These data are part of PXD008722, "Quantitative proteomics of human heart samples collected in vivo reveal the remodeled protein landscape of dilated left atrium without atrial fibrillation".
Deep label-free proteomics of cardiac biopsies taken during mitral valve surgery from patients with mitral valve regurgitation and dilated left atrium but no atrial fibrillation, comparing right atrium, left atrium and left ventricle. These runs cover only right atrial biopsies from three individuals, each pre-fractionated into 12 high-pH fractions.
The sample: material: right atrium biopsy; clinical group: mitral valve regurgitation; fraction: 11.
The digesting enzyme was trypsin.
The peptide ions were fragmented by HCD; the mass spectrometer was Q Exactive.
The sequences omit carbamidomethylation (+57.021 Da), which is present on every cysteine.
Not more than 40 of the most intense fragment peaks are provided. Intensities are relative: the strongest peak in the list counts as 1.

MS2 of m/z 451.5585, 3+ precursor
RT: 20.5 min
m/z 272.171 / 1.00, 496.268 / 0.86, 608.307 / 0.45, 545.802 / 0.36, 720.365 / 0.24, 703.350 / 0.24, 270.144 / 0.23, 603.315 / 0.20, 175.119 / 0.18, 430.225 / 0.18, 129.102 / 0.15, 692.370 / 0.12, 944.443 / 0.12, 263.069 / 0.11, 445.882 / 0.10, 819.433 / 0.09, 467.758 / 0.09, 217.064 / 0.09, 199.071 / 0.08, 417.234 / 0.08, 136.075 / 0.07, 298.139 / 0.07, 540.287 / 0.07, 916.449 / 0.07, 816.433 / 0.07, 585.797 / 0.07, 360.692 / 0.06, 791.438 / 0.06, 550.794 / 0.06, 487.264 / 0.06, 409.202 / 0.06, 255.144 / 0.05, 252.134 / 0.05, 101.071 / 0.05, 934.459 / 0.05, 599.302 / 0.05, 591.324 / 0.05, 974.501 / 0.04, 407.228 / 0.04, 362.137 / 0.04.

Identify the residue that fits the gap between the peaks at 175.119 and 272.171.
Peak-to-peak difference 97.052; matches proline (P), residue mass 97.053.

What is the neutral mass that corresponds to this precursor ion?
First m/z − 1.00728, then × 3: 1351.654 Da.

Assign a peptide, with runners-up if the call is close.
M[Oxidation]DVGTIYREPR
Reliability: almost certain, 99%

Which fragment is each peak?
[(175.12, "y1"), (272.17, "y2"), (360.69, "y5²⁺"), (417.23, "y6²⁺"), (467.76, "y7²⁺"), (496.27, "y8²⁺"), (545.80, "y9²⁺"), (603.32, "y10²⁺"), (263.07, "b2"), (362.14, "b3"), (255.14, "y2-NH3"), (540.29, "y4-NH3"), (703.35, "y5-NH3"), (816.43, "y6-NH3"), (974.50, "y8-NH3"), (487.26, "y8-H2O²⁺"), (199.07, "b2-CH4SO"), (298.14, "b3-CH4SO"), (430.23, "prec-CH4SO³⁺"), (445.88, "prec-NH3³⁺"), (136.08, "imm. Y")]

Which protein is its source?
Dysferlin (DYSF, O75923), residues 303 to 313.

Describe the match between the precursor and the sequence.
Expected m/z 451.5591; deviation -1.3 ppm.

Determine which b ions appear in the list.
b2 and b3.